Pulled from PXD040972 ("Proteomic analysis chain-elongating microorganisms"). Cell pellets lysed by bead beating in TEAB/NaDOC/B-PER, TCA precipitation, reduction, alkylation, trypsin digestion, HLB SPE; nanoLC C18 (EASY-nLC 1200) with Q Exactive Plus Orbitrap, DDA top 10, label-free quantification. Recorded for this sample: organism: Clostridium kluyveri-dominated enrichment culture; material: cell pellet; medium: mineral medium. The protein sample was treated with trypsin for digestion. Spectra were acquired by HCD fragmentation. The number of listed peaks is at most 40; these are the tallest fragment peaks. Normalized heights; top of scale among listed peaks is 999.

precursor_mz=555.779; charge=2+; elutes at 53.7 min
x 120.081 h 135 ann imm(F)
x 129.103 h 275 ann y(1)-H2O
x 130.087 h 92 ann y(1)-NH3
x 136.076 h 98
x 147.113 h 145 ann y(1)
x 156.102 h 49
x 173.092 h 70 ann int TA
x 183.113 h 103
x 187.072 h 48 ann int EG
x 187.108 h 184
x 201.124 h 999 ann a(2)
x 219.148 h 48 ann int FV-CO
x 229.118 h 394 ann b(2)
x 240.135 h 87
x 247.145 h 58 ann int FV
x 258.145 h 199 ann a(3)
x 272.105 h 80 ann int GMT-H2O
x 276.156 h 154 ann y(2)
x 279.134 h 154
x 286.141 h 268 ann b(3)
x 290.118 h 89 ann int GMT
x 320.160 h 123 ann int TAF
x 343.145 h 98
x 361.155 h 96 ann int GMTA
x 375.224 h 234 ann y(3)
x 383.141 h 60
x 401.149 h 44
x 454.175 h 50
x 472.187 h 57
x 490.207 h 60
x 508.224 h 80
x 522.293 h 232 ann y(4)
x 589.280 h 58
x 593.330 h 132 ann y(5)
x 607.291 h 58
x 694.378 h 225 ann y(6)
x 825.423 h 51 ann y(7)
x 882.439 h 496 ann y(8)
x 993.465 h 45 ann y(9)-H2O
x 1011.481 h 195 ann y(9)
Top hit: VEGMTAFVEK
Confidence: 0.99
Backbone bonds with an ion: 9 of 9 | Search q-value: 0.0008